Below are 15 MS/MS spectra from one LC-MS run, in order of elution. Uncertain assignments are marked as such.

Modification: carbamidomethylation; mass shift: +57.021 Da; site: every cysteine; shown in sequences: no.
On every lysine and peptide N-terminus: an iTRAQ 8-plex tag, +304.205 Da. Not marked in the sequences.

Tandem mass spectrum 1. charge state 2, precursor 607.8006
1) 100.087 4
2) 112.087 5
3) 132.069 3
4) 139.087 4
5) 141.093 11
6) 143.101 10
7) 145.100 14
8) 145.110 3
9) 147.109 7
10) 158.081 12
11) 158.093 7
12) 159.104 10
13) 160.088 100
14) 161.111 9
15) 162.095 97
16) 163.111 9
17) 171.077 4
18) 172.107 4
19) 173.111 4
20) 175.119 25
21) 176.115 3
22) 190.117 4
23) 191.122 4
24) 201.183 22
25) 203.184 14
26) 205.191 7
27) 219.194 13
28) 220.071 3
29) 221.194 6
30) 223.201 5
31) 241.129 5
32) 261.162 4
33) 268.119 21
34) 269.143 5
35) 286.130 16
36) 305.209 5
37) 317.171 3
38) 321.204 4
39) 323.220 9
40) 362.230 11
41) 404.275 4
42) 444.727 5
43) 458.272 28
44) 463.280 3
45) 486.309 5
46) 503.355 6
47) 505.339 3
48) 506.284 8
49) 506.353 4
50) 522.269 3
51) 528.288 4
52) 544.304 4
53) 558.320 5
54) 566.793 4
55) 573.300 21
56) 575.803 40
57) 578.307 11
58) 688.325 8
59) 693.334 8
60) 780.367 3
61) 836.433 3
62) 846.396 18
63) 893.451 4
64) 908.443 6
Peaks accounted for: 112.087 [immonium R-NH3], 158.093 [y1-NH3], 175.119 [y1], 305.209 [tag ion], 362.230 [b1], 458.272 [y4-CH4SO], 463.280 [b2], 522.269 [y4], 573.300 [y5-CH4SO], 575.803 [parent-CH4SO^2+], 578.307 [b3], 688.325 [y6-CH4SO], 693.334 [b4], 780.367 [b5], 893.451 [b6]
Assignment: GTN(+0.98)DSLM(+15.99)R
Certainty: 90%

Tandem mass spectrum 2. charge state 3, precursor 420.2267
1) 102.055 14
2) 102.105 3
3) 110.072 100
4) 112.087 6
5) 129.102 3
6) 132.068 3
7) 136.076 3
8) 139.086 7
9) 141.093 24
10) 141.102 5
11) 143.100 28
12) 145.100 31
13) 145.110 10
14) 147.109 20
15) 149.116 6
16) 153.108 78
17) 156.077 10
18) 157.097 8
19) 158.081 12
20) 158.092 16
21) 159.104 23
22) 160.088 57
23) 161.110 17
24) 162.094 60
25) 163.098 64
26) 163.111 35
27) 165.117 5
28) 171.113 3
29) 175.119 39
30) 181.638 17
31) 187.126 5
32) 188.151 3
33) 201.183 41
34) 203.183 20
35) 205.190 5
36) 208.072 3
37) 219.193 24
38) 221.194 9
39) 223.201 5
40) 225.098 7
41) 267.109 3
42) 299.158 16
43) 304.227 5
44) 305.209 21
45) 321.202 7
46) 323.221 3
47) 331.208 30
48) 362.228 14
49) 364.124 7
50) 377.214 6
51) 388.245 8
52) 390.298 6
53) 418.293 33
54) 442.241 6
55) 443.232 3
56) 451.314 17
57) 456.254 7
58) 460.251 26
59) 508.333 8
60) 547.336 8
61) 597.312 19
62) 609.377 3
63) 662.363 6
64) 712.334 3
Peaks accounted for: 102.055 [immonium E], 110.072 [immonium H], 112.087 [immonium R-NH3], 158.092 [y1-NH3], 175.119 [y1], 299.158 [y5^2+], 331.208 [y3], 390.298 [a1], 418.293 [b1], 442.241 [y4-H2O], 460.251 [y4], 547.336 [b2], 597.312 [y5], 662.363 [b3], 712.334 [y6]
Assignment: IEN(+0.98)HEGVR
Certainty: 99%

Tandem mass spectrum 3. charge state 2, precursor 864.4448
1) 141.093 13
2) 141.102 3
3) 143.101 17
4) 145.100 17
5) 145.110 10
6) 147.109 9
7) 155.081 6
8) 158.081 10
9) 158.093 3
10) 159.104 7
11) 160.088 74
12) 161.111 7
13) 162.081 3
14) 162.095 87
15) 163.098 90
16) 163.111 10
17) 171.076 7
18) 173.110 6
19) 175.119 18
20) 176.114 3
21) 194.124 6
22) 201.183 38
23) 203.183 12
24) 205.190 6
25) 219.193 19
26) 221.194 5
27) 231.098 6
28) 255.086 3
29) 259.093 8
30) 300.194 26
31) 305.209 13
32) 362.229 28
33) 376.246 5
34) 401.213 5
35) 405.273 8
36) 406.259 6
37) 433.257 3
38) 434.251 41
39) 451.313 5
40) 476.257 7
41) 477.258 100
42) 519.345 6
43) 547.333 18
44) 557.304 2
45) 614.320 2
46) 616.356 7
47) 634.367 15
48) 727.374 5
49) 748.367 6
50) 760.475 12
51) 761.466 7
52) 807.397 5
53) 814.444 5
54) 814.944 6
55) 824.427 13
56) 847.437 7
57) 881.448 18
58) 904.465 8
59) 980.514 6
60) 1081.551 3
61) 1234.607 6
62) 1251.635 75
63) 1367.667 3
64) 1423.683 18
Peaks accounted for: 158.093 [y1-NH3], 175.119 [y1], 362.229 [b1], 477.258 [b2], 557.304 [y5], 614.320 [y6], 727.374 [y7], 748.367 [b5], 807.397 [y8-NH3], 824.427 [y8], 847.437 [b6], 881.448 [y9], 904.465 [b7], 980.514 [y10], 1081.551 [y11], 1234.607 [y13-NH3], 1251.635 [y13]
Assignment: GDP(+15.99)GTVGPP(+15.99)GPVGER
Certainty: 70%

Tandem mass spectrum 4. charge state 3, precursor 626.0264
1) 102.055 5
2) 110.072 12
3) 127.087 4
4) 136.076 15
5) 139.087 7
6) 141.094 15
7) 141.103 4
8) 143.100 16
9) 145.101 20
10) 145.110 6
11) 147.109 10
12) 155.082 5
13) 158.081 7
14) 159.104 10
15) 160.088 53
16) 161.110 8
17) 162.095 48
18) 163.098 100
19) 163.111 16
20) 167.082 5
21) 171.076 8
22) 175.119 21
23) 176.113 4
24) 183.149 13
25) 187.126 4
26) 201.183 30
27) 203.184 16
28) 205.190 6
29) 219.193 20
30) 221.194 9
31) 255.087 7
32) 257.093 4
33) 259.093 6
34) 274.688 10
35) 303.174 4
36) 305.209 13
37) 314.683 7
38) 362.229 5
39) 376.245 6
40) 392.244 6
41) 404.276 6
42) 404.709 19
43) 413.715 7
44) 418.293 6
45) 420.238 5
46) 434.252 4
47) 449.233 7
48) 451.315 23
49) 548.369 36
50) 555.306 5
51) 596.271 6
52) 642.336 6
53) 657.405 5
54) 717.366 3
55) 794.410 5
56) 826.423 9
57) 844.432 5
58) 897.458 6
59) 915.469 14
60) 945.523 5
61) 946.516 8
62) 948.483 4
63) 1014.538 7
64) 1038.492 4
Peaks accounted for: 136.076 [immonium Y], 274.688 [y2^2+], 305.209 [tag ion], 392.244 [b1], 451.315 [y1], 548.369 [y2], 555.306 [b2], 642.336 [b3], 826.423 [b5-H2O], 844.432 [b5], 897.458 [b6-H2O], 915.469 [b6], 1014.538 [b7]
Assignment: SYSTTAVVTNPK
Certainty: 99%

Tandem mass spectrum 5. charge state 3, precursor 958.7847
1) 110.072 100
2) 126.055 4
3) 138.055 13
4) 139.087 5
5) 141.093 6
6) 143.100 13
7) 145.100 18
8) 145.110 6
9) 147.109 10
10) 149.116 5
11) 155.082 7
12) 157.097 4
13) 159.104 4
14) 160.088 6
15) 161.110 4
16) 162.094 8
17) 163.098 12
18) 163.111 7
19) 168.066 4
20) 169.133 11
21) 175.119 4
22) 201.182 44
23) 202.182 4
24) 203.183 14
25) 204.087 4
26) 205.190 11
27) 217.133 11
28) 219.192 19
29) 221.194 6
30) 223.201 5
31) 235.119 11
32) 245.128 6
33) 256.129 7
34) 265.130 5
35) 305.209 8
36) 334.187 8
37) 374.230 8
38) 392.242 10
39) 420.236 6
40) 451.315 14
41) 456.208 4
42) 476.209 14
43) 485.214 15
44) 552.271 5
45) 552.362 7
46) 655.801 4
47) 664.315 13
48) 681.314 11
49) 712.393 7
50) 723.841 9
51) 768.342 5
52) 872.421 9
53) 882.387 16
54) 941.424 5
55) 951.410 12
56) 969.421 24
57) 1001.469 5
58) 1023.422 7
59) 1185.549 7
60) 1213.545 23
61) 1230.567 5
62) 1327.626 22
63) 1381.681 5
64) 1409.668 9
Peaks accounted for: 110.072 [immonium H], 155.082 [internal PG], 217.133 [internal PF-CO], 235.119 [internal HP], 245.128 [internal PF], 256.129 [internal PGT], 305.209 [tag ion], 334.187 [internal PVH], 392.242 [b1], 451.315 [y1], 456.208 [internal PGTAE], 552.271 [b2], 552.362 [y2], 655.801 [y9-NH3^2+], 664.315 [y9^2+], 681.314 [b3], 712.393 [y3], 723.841 [y10-H2O^2+], 768.342 [b4], 872.421 [y4], 882.387 [b5], 941.424 [a6], 951.410 [b6-H2O], 969.421 [b6], 1001.469 [y5], 1185.549 [a8], 1213.545 [b8], 1230.567 [y8], 1327.626 [y9], 1409.668 [b10]
Assignment: SCESNSPFPVHPGTAECCTK with an M+1 precursor
Certainty: 99%

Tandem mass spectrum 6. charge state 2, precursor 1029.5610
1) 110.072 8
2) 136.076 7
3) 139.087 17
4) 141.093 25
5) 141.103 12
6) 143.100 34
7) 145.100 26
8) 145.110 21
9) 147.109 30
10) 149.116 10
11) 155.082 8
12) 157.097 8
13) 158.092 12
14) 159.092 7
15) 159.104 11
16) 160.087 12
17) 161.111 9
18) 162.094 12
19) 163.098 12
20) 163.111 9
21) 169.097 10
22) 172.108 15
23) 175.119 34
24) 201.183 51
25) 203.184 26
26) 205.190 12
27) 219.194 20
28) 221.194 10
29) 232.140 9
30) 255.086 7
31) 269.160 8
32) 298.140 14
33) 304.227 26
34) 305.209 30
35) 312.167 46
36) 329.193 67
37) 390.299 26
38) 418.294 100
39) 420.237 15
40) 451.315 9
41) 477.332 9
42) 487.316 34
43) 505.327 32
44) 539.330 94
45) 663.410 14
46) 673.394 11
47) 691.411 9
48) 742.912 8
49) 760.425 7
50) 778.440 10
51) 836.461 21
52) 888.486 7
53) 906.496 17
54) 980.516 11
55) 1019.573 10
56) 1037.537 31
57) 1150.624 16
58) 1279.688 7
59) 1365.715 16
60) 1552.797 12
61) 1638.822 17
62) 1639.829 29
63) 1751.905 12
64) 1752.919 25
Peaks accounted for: 141.103 [internal PA-CO], 155.082 [internal PG], 158.092 [y1-NH3], 159.092 [immonium W], 169.097 [internal PA], 175.119 [y1], 232.140 [y2], 298.140 [internal PAE], 312.167 [y3-NH3], 329.193 [y3], 390.299 [a1], 418.294 [b1], 477.332 [a2], 487.316 [b2-H2O], 505.327 [b2], 539.330 [y5], 663.410 [a3], 673.394 [b3-H2O], 691.411 [b3], 760.425 [b4-H2O], 778.440 [b4], 836.461 [y8], 888.486 [b5-H2O], 906.496 [b5], 980.516 [y10], 1019.573 [b6], 1037.537 [y11], 1150.624 [y12], 1365.715 [y14], 1638.822 [y16], 1639.829 [y16 isotope]
Assignment: LSWSQLGGSPAEPIPGR with an M+2 precursor
Certainty: 99%

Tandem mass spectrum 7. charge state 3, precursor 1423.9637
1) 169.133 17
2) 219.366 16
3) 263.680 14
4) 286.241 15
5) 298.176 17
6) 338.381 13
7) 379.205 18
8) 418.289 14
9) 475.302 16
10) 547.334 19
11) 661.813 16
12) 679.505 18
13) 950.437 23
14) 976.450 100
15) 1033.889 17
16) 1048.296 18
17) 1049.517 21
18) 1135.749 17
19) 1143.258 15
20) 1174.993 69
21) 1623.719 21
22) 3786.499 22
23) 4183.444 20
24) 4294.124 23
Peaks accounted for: 298.176 [internal PVT], 379.205 [y3], 418.289 [b1], 547.334 [b2], 950.437 [b5], 976.450 [y10], 1049.517 [b6], 1174.993 [y22^2+], 1623.719 [b11]
Assignment: IECQDVLDCADPVTPPGECCPVCSQTPGGGNTNFGR with an M+1 precursor
Certainty: 60%

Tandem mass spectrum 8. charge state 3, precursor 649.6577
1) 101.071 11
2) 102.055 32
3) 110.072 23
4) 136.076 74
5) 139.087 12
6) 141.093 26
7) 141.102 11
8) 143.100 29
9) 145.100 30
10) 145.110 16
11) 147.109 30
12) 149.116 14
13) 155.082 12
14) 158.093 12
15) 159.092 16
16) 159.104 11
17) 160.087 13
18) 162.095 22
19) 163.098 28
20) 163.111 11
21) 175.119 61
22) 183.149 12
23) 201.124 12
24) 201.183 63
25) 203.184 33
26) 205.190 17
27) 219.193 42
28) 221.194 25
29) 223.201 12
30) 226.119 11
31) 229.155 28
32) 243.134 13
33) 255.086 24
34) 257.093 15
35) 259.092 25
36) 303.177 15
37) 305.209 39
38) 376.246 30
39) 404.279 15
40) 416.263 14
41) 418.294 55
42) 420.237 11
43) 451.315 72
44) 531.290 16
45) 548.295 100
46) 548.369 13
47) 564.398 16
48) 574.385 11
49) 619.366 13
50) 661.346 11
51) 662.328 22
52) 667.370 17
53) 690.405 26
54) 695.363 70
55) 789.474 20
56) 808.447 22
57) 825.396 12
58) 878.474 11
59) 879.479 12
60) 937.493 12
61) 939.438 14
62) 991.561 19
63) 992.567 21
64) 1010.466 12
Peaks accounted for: 101.071 [immonium Q], 102.055 [immonium E], 136.076 [immonium Y], 158.093 [y1-NH3], 175.119 [y1], 303.177 [y2], 376.246 [b1], 416.263 [y3], 531.290 [y4], 548.295 [b3], 662.328 [y5], 667.370 [a4], 695.363 [b4], 808.447 [b5], 825.396 [y6], 937.493 [b6], 939.438 [y7], 1010.466 [y8]
Assignment: AGDFLEANYMN(+0.98)LQR
Certainty: 95%

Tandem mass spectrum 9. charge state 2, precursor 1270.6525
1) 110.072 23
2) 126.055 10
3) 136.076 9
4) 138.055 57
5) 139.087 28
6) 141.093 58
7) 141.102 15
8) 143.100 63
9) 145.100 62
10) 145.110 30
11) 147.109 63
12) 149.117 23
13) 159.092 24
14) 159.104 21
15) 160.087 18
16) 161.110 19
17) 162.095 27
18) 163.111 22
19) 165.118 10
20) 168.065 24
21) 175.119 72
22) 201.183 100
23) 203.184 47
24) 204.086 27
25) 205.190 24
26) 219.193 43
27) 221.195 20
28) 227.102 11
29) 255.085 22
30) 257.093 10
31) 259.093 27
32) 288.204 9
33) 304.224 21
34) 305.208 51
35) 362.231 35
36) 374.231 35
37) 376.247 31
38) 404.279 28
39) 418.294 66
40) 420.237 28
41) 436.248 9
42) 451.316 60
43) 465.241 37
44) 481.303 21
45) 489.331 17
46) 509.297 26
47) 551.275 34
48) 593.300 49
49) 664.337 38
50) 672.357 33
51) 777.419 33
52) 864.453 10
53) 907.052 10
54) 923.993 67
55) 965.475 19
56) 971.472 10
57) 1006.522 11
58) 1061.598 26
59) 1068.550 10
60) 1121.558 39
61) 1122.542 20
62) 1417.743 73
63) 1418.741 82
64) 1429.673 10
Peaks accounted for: 175.119 [y1], 465.241 [b1], 593.300 [b2], 664.337 [b3], 777.419 [b4], 864.453 [b5], 1006.522 [b7], 1061.598 [y9], 1121.558 [b8], 1417.743 [y13], 1418.741 [y13 isotope]
Assignment: CQALSAADPGSDLFSVQALQR with an M+2 precursor
Certainty: 90%

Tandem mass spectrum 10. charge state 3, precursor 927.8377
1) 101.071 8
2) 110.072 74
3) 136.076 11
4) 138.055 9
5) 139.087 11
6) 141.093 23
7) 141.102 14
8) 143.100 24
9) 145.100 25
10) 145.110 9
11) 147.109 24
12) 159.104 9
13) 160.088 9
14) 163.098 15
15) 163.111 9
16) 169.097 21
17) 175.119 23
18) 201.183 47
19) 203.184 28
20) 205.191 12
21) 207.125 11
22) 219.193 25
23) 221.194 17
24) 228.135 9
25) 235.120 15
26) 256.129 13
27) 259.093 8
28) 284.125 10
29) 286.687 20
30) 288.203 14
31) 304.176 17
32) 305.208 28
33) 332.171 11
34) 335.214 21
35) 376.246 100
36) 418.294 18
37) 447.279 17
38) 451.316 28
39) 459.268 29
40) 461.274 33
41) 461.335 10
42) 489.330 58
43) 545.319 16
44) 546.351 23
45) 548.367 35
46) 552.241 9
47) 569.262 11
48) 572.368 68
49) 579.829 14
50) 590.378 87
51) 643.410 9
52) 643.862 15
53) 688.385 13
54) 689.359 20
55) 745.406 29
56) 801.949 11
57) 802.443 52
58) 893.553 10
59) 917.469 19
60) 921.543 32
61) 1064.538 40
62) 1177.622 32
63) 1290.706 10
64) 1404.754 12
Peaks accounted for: 101.071 [immonium Q], 110.072 [immonium H], 141.102 [internal PA-CO], 169.097 [internal PA], 175.119 [y1], 207.125 [internal PH-CO], 228.135 [internal NI], 235.120 [internal PH], 256.129 [internal PAS], 288.203 [y2], 332.171 [internal PPH], 376.246 [b1], 459.268 [y4], 461.274 [b6^2+], 461.335 [a2], 489.330 [b2], 545.319 [b8^2+], 572.368 [b3-H2O], 579.829 [b9-H2O^2+], 590.378 [b3], 643.862 [b10-H2O^2+], 688.385 [b11^2+], 689.359 [y6], 745.406 [b12^2+], 801.949 [b13^2+], 802.443 [y7], 893.553 [a6], 917.469 [y8], 921.543 [b6], 1064.538 [y9], 1177.622 [y10], 1290.706 [y11], 1404.754 [y12]
Assignment: AITPPHPASQANIIFDITEGNLR with an M+2 precursor
Certainty: 99%

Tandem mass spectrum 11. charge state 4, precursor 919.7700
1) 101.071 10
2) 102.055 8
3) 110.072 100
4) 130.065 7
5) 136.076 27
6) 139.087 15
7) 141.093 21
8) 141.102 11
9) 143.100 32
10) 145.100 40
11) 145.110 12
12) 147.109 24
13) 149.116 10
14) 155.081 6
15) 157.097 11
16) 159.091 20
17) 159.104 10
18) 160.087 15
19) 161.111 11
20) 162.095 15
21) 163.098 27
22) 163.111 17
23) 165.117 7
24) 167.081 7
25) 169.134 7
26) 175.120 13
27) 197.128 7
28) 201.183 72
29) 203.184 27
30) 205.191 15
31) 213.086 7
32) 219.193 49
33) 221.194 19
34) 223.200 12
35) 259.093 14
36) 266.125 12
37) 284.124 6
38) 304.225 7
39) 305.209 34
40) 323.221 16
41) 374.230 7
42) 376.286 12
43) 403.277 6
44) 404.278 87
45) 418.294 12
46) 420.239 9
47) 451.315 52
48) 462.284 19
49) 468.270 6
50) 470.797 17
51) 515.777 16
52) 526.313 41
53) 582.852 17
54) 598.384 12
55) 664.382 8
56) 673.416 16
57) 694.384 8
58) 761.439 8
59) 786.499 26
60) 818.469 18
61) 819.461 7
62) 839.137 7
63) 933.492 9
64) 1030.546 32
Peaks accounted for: 101.071 [immonium Q], 102.055 [immonium E], 110.072 [immonium H], 136.076 [immonium Y], 213.086 [internal PN(+0.98)], 266.125 [internal HQ], 305.209 [tag ion], 376.286 [a1], 404.278 [b1], 451.315 [y1], 462.284 [b6^2+], 515.777 [y6^2+], 526.313 [b7^2+], 582.852 [b8^2+], 598.384 [y2], 664.382 [b9^2+], 673.416 [b4], 761.439 [y3], 786.499 [b5], 818.469 [y4], 933.492 [y5], 1030.546 [y6]
Assignment: VPTAIHQLYLDSNKIETIPN(+0.98)GYFK with an M+1 precursor
Certainty: 90%

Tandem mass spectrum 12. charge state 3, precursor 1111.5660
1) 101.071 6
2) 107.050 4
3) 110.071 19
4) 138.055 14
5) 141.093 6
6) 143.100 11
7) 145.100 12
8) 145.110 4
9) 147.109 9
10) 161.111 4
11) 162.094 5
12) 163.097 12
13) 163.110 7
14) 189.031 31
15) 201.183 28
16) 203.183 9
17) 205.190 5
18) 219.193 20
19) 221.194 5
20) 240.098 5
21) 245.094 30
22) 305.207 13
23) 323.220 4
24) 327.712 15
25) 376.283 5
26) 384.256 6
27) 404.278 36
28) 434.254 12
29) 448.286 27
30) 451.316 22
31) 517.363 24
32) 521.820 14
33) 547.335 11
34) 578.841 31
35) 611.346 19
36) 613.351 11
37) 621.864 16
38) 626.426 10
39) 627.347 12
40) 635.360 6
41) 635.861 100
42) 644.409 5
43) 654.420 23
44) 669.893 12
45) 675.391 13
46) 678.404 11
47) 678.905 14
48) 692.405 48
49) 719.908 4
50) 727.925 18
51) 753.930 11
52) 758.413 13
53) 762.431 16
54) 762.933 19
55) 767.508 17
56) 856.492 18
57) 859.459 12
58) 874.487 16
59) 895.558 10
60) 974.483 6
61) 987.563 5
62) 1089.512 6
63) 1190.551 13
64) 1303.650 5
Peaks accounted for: 101.071 [immonium Q], 110.071 [immonium H], 327.712 [b3^2+], 376.283 [a1], 384.256 [b4^2+], 404.278 [b1], 448.286 [b5^2+], 517.363 [b2], 521.820 [b6^2+], 578.841 [b7^2+], 626.426 [a3], 627.347 [b8-NH3^2+], 635.861 [b8^2+], 654.420 [b3], 692.405 [b9^2+], 727.925 [b10^2+], 762.431 [b11-H2O^2+], 762.933 [b11-NH3^2+], 767.508 [b4], 895.558 [b5]
Assignment: VIHLQFNNIASITDDTFCKANDTS
Certainty: 90%

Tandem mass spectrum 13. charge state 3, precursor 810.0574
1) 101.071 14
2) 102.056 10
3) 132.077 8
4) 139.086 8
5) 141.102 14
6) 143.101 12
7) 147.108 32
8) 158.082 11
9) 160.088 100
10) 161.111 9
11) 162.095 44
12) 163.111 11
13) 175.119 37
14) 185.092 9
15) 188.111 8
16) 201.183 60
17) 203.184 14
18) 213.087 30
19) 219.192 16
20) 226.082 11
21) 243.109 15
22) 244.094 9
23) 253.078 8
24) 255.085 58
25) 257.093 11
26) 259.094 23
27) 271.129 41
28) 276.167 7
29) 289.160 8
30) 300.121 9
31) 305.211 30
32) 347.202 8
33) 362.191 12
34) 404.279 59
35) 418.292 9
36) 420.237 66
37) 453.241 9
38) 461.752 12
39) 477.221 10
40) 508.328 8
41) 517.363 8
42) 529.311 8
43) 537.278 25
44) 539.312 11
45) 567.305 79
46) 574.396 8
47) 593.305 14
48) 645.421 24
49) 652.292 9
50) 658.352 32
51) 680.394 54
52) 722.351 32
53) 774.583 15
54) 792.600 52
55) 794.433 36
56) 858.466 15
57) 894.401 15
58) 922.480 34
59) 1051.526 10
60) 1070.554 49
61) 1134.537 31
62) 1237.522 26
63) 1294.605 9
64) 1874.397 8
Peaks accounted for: 101.071 [immonium Q], 102.056 [immonium E], 175.119 [y1], 244.094 [internal GAD], 276.167 [y2], 300.121 [internal PDS], 305.211 [tag ion], 347.202 [y3], 420.237 [b1], 529.311 [y5-CH4SO], 539.312 [a2], 567.305 [b2], 593.305 [y5], 652.292 [y12-NH3^2+], 658.352 [y6-CH4SO], 680.394 [b3], 722.351 [y6], 794.433 [b4], 858.466 [y8-CH4SO], 922.480 [b5], 1051.526 [b6], 1134.537 [y10], 1294.605 [b9]
Assignment: DFLNQEGADPDSIEM(+15.99)VATR
Certainty: 99%

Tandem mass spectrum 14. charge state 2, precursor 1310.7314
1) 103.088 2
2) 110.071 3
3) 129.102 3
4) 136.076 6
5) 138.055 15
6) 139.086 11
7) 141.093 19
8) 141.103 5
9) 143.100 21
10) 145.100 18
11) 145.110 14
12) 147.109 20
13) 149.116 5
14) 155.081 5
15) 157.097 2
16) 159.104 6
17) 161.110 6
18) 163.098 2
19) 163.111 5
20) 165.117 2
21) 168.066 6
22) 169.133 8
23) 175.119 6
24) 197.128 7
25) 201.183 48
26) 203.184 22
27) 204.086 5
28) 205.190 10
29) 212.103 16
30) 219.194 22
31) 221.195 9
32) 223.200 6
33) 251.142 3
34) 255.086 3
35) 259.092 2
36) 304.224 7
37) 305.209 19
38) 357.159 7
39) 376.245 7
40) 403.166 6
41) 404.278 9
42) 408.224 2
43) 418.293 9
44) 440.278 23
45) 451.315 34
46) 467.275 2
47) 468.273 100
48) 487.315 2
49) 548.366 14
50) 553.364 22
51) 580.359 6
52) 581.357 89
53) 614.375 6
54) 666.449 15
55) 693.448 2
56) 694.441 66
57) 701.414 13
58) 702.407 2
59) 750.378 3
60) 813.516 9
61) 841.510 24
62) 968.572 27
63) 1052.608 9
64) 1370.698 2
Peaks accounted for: 136.076 [immonium Y], 155.081 [internal PG], 169.133 [internal PV-CO], 197.128 [internal PV], 212.103 [internal PN], 305.209 [tag ion], 357.159 [internal PVC], 408.224 [internal PNPV], 440.278 [a1], 451.315 [y1], 468.273 [b1], 553.364 [a2], 581.357 [b2], 614.375 [y2], 666.449 [a3], 694.441 [b3], 701.414 [y3], 813.516 [a4], 841.510 [b4], 968.572 [y6], 1052.608 [b6]
Assignment: YLIFPNPVCLEPGISYK with an M+2 precursor
Certainty: 99%

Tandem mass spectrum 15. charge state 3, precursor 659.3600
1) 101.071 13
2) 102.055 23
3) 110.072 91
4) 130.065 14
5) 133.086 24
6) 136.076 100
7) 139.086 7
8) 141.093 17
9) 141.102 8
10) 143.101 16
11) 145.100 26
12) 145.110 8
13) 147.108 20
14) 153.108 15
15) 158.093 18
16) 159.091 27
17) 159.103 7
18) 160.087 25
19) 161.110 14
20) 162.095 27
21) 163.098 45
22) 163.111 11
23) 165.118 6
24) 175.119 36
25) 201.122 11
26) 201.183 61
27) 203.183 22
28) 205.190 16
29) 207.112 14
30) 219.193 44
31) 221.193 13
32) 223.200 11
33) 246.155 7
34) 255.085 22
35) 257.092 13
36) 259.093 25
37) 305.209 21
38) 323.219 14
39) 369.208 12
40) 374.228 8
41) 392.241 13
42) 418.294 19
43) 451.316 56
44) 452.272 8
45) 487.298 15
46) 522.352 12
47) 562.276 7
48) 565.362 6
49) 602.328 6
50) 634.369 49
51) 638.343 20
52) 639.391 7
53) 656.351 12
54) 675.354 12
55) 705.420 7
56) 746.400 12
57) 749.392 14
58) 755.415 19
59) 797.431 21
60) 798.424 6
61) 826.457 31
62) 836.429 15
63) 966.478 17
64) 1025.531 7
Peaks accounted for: 101.071 [immonium Q], 136.076 [immonium Y], 158.093 [y1-NH3], 175.119 [y1], 305.209 [tag ion], 392.241 [b1], 562.276 [y5], 638.343 [b3-H2O], 656.351 [b3], 675.354 [y6], 746.400 [y7], 755.415 [b4], 826.457 [b5], 966.478 [y9]
Assignment: SYTVAIAGYALAQMGR
Certainty: 99%

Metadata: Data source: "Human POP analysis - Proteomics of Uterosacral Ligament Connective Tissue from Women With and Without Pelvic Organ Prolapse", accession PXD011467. The sample was taken from Homo sapiens. The study looks for proteins that differ in uterosacral ligament connective tissue between women with pelvic organ prolapse and control women. Tissue from four prolapse patients and four controls was labelled with iTRAQ, and the labelled samples were pooled and analysed together; candidates were checked by western blot. Sample details: material: uterosacral ligament connective tissue. Digestion protease: trypsin. Measurements were performed with Q Exactive as the instrument.